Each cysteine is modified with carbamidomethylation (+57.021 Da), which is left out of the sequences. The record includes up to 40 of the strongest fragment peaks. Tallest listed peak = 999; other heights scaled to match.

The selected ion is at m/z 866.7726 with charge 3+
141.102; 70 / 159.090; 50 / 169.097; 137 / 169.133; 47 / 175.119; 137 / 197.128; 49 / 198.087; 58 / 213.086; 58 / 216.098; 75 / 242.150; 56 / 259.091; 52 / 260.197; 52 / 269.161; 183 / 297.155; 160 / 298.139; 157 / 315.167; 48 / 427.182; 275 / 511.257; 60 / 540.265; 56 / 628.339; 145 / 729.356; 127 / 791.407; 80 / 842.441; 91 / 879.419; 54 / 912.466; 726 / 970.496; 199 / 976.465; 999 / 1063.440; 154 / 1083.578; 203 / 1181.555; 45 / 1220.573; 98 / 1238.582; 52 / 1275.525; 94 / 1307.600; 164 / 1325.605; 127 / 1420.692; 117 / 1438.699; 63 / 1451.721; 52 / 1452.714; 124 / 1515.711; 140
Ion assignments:
175.119 y1 +R
879.419 y7
976.465 y8 +P
1515.711 y13
511.257 b6
729.356 b8 +AF
842.441 b9 +L
970.496 b10 +Q
1083.578 b11 +I
912.466 y8-CH4SO
1451.721 y13-CH4SO
298.139 PAE internal
427.182 PAEE internal
540.265 PAEEI internal
Top candidate: LGPDGAAFLQIPAEEIPAYM(+15.99)SVHR
Conf.: 90%
Modified residues: oxidation on M20
Elemental formula: C117H180N30O35S
Precursor mass error: +0.4 ppm
Intensity explained: 58%
Bonds covered: 8 of 23
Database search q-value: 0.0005
Measured neutral mass: 2597.296 Da
Stretches of unproven order: L1-A6, A7-F8, P12-I16, A18-H23

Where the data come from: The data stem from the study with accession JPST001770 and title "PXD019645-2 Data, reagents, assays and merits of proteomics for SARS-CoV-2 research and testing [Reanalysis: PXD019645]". Proteolytic enzyme: trypsin. Run on Orbitrap Fusion Lumos.